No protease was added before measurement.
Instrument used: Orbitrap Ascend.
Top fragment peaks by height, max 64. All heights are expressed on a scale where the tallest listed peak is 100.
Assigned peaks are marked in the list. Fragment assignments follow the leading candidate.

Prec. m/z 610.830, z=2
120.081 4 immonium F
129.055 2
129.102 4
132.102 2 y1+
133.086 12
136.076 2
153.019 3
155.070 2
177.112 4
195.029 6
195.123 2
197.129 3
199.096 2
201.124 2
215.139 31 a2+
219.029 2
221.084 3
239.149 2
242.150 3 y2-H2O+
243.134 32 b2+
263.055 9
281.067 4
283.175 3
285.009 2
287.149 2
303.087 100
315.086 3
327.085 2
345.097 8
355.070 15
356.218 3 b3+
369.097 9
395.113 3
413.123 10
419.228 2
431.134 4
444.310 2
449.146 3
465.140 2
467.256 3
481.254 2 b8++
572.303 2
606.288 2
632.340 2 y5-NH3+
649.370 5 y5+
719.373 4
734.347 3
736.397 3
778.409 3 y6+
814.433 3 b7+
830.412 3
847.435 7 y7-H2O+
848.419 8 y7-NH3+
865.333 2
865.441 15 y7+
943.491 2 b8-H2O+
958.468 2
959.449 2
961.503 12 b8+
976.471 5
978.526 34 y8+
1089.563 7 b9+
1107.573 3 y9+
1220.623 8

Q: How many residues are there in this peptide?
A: The peptide has 10 residues.

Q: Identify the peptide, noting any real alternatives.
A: LELSEKNFQL - 99%

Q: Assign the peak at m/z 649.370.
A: What appears at m/z 649.370 is y5+, namely the last 5 residues (KNFQL), charge 1+.

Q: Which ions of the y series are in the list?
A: y1, y5, y6, y7, y8 and y9.